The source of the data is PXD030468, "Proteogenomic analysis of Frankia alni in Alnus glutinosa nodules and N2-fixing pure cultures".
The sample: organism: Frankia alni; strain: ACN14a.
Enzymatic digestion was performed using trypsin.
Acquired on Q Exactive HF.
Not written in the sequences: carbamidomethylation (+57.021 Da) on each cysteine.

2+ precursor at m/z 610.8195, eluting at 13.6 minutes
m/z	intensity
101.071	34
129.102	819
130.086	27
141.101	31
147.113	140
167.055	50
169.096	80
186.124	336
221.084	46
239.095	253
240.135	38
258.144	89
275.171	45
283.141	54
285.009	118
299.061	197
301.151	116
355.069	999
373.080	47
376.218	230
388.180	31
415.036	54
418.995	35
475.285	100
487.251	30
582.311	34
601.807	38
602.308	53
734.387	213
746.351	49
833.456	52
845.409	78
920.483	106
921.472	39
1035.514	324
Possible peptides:
#1 GKDSVCVVTQK: 99%
Monoisotopic mass: 1219.6231 Da; Precursor mass error: +1.1 ppm; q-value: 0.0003; Observed mass: 1219.624 Da; Order not shown by the fragments: C6-V7
Annotated peaks:
immonium Q	101.071
y1-H2O	129.102
y1-NH3	130.086
y1	147.113
b2-NH3	169.096
b2	186.124
y2-NH3	258.144
y2	275.171
b3-H2O	283.141
b3	301.151
y3	376.218
b4	388.180
y4	475.285
b5	487.251
y10²⁺	582.311
precursor-H2O²⁺	601.807
precursor-NH3²⁺	602.308
y6	734.387
b7	746.351
y7	833.456
y8	920.483
y9	1035.514